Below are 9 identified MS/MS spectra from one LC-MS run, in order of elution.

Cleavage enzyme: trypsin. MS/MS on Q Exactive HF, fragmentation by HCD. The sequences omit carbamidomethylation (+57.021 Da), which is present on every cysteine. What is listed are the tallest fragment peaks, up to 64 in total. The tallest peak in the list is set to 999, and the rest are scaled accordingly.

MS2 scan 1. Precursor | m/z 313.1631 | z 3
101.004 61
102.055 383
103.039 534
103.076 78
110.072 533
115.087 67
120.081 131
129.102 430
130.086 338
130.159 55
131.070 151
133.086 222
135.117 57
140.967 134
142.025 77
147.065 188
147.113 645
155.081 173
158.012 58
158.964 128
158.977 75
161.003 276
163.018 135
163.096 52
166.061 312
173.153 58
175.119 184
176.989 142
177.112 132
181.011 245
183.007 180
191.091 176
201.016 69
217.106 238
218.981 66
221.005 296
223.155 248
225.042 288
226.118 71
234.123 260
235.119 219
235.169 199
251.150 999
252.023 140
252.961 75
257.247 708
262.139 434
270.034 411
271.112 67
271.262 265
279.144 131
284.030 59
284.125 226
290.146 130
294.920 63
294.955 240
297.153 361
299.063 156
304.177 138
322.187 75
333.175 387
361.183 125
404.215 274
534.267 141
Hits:
#1 IHPGEAADK | very strong
PTMs: none
Formula: C40H64N12O14
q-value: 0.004
Peaks accounted for:
- imm. E, 102.055
- imm. H, 110.072
- y_1-H2O, 129.102
- y_1-NH3, 130.086
- y_1, 147.113
- a_2, 223.155
- b_2, 251.150
- y_2, 262.139
- PGE internal, 284.125
- y_3, 333.175
- y_4, 404.215
- b_5, 534.267

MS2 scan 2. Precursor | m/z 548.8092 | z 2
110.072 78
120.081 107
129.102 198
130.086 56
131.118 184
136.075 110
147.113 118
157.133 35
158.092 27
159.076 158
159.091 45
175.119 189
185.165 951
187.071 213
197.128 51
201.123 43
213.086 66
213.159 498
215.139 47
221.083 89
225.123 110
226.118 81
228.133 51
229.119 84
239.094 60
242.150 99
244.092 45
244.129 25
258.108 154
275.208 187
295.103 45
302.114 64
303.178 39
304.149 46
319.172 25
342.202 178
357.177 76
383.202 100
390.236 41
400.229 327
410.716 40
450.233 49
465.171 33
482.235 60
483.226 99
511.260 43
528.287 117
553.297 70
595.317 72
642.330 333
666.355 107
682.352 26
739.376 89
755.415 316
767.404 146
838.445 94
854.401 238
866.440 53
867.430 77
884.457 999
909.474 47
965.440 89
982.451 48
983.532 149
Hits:
#1 LVELNQPQR | very strong
PTMs: none
Formula: C47H81N15O15
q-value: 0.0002
Peaks accounted for:
- y_1-NH3, 158.092
- y_1, 175.119
- a_2, 185.165
- VE-CO internal, 201.123
- b_2, 213.159
- QP internal, 226.118
- LN internal, 228.133
- VE internal, 229.119
- y_2, 303.178
- b_3, 342.202
- y_3-NH3, 383.202
- y_3, 400.229
- y_4-NH3, 511.260
- y_4, 528.287
- y_5, 642.330
- y_6, 755.415
- y_7-H2O, 866.440
- y_7-NH3, 867.430
- y_7, 884.457
- y_8, 983.532
Likely co-fragmented peptide: IQDWYDKK, charge 2, m/z 548.28; its peaks: y_1 147.113, b_2 242.150, y_2 275.208, b_3 357.177, y_3 390.236, y_4 553.297, y_5 739.376, y_6 854.401

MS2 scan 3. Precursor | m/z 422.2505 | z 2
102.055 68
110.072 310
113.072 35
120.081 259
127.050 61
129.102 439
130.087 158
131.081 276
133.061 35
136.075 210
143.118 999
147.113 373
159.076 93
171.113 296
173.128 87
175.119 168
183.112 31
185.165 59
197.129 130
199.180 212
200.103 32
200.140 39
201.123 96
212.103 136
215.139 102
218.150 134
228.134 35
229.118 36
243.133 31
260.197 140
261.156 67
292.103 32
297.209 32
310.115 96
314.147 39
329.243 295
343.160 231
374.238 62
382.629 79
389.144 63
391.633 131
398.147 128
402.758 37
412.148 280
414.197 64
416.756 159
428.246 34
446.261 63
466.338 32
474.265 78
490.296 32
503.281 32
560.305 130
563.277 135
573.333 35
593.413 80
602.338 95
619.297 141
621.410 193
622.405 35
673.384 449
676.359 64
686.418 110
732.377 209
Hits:
#1 AVLNDIAK | very strong
PTMs: none
Formula: C37H66N10O12
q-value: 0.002
Peaks accounted for:
- y_1-H2O, 129.102
- y_1-NH3, 130.087
- a_2, 143.118
- y_1, 147.113
- b_2, 171.113
- y_2-H2O, 200.140
- y_2-NH3, 201.123
- y_2, 218.150
- LND internal, 343.160
- NDIA internal, 414.197
- y_4-H2O, 428.246
- y_4, 446.261
- y_5, 560.305
- y_6, 673.384

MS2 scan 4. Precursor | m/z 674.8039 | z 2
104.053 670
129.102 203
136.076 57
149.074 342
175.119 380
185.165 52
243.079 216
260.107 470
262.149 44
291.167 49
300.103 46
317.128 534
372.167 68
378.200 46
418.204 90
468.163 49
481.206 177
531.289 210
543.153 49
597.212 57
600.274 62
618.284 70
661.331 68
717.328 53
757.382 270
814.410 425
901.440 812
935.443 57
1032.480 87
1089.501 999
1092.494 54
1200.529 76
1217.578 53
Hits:
#1 MQGMSGPELQDR | very strong
PTMs: none
Formula: C53H89N17O20S2
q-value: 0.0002
Peaks accounted for:
- imm. M, 104.053
- y_1, 175.119
- b_2-NH3, 243.079
- b_2, 260.107
- b_3-NH3, 300.103
- b_3, 317.128
- y_3, 418.204
- y_4, 531.289
- y_11-H2O^2, 600.274
- y_6, 757.382
- y_7, 814.410
- y_8, 901.440
- y_9, 1032.480
- y_10, 1089.501
- y_11-NH3, 1200.529

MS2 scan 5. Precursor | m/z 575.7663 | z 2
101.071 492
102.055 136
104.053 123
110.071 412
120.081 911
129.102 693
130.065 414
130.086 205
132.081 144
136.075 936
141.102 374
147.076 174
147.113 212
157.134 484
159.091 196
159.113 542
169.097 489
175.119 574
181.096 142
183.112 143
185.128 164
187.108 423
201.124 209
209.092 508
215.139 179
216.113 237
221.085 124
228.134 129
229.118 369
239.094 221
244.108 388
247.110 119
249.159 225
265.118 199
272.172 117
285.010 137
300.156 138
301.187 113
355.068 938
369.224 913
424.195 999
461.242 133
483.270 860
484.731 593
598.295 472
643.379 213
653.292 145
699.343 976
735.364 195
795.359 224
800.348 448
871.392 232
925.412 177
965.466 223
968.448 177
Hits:
#1 (pyro)-QPGWTDNPPR | very strong
PTMs: cyclisation to pyroglutamate on the N-terminus
Formula: C51H71N15O16
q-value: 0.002
Peaks accounted for:
- imm. Q, 101.071
- imm. W, 159.091
- y_1, 175.119
- a_2, 181.096
- b_2, 209.092
- y_2, 272.172
- y_3, 369.224
- y_4, 483.270
- y_5, 598.295
- y_6, 699.343
- y_8-NH3, 925.412

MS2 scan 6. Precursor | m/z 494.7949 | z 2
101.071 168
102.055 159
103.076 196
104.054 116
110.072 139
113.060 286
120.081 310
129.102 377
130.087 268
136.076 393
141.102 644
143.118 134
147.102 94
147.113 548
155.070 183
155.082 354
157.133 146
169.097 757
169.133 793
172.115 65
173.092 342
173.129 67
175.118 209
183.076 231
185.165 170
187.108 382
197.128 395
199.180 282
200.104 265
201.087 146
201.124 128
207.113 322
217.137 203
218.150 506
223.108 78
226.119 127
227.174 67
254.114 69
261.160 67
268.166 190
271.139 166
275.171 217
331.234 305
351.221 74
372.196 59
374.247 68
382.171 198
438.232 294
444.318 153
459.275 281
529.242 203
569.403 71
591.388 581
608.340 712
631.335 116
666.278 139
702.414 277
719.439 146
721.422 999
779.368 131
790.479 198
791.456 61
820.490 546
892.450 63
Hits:
#1 APVLGLYGAK | very strong
PTMs: none
Formula: C47H77N11O12
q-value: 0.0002
Peaks accounted for:
- y_1-H2O, 129.102
- y_1-NH3, 130.087
- imm. Y, 136.076
- a_2, 141.102
- y_1, 147.113
- b_2, 169.097
- y_2-NH3, 201.124
- y_2, 218.150
- b_3, 268.166
- y_3, 275.171
- y_4, 438.232
- y_9^2, 459.275
- y_6, 608.340
- y_7, 721.422
- y_8, 820.490

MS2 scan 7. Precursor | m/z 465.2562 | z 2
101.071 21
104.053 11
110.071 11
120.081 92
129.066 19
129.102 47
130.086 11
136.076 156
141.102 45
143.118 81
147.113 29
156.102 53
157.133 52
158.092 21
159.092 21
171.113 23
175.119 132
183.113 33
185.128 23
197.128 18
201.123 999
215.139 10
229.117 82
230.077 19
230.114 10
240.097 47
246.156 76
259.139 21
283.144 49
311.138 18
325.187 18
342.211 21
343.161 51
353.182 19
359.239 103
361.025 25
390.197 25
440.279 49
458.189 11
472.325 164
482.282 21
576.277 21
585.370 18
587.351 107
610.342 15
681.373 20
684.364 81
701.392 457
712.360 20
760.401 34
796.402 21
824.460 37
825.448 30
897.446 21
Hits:
#1 DINDLLAR | very strong
PTMs: none
Formula: C39H68N12O14
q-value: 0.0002
Peaks accounted for:
- LA-CO internal, 157.133
- y_1-NH3, 158.092
- y_1, 175.119
- LA internal, 185.128
- a_2, 201.123
- b_2, 229.117
- ND internal, 230.077
- y_2, 246.156
- y_3-NH3, 342.211
- b_3, 343.161
- y_3, 359.239
- b_4, 458.189
- y_4, 472.325
- y_5, 587.351
- y_6, 701.392

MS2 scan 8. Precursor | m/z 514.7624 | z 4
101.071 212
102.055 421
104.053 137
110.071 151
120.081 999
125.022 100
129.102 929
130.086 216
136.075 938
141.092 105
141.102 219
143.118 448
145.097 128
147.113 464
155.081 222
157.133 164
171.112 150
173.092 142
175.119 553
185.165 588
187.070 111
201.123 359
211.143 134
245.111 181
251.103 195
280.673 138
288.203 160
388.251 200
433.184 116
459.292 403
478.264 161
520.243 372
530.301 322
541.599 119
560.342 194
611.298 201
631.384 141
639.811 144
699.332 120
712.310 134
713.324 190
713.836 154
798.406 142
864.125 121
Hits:
#1 SDLHSLRDDVTGEATAAGLK | strong
PTMs: none
Formula: C85H142N26O33
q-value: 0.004
Peaks accounted for:
- imm. E, 102.055
- imm. H, 110.071
- y_1-H2O, 129.102
- y_1-NH3, 130.086
- y_1, 147.113
- y_6^2, 280.673
- y_4, 388.251
- y_5, 459.292
- b_9^2, 520.243
- y_6, 560.342
- b_11-H2O^2, 611.298
- y_7, 631.384
- b_12-H2O^2, 639.811
- b_13^2, 713.324

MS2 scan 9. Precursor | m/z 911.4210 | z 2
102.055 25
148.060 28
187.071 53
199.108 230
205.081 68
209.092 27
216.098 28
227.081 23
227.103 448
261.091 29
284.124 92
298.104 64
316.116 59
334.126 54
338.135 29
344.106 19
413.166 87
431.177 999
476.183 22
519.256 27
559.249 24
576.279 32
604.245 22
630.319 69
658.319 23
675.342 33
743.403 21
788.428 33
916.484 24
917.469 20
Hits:
#1 VGIQNYLQSQMEPEGE | strong
PTMs: none
Formula: C77H120N20O29S
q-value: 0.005
Peaks accounted for:
- imm. E, 102.055
- y_1, 148.060
- y_2-H2O, 187.071
- EP-CO internal, 199.108
- y_2, 205.081
- EP-H2O internal, 209.092
- QS internal, 216.098
- EP internal, 227.103
- ME internal, 261.091
- PEG internal, 284.124
- y_3-H2O, 316.116
- y_3, 334.126
- y_4-H2O, 413.166
- y_4, 431.177
- SQME internal, 476.183
- IQNY internal, 519.256
- b_6-NH3, 658.319
- b_6, 675.342
- b_7, 788.428
- b_8, 916.484